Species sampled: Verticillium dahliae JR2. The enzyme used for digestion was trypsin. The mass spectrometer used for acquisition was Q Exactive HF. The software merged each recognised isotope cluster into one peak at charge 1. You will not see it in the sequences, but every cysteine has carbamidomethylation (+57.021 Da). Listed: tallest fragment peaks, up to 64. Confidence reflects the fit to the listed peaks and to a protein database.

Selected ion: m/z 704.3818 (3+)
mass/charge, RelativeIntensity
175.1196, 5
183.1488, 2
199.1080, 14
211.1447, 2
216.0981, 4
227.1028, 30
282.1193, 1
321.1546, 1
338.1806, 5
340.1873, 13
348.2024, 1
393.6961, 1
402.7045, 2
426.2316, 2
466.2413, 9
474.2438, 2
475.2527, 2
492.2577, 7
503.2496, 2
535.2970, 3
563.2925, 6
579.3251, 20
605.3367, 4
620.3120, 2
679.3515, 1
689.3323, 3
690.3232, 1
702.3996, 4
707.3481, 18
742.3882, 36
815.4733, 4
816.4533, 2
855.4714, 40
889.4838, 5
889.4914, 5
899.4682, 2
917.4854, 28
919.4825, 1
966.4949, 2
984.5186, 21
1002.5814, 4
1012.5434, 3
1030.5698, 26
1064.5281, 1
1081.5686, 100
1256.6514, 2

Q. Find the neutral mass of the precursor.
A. Using (m/z − 1.00728) × 3, the mass is 2110.124 Da.

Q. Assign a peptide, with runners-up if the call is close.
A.
1) TNPLHGSPLLPELYLQYR - 99%

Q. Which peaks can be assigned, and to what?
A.
175.1196 → y1+
183.1488 → internal-PL-CO
199.1080 → internal-PE-CO
211.1447 → internal-PL
216.0981 → b2+
227.1028 → internal-PE
282.1193 → internal-HGS
321.1546 → y2-NH3+
338.1806 → y2+
340.1873 → internal-LPE
348.2024 → internal-PLH
393.6961 → b8-H2O++
402.7045 → b8++
426.2316 → b4+
466.2413 → y3+
492.2577 → internal-PLHGS
503.2496 → internal-PELY
535.2970 → a5+
563.2925 → b5+
579.3251 → y4+
620.3120 → b6+
679.3515 → a7+
689.3323 → b7-H2O+
690.3232 → b7-NH3+
707.3481 → b7+
742.3882 → y5+
855.4714 → y6+
889.4914 → a9+
899.4682 → b9-H2O+
917.4854 → b9+
966.4949 → y7-H2O+
984.5186 → y7+
1030.5698 → b10+
1081.5686 → y8+
1256.6514 → b12+

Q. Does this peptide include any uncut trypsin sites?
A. Zero.

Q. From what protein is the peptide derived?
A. ATP-dependent RNA helicase DOB1 (BJF96_g3877, A0AA44WN79), residues 869 to 886 (not unique: other genes encoding it, 1).

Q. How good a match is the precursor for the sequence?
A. The theoretical value, m/z 704.3810, yields a relative error of +1.2 ppm.

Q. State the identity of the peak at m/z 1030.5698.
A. m/z: 1030.5698 | Ion: b10+ | Description: the first 10 residues (TNPLHGSPLL), charge 1+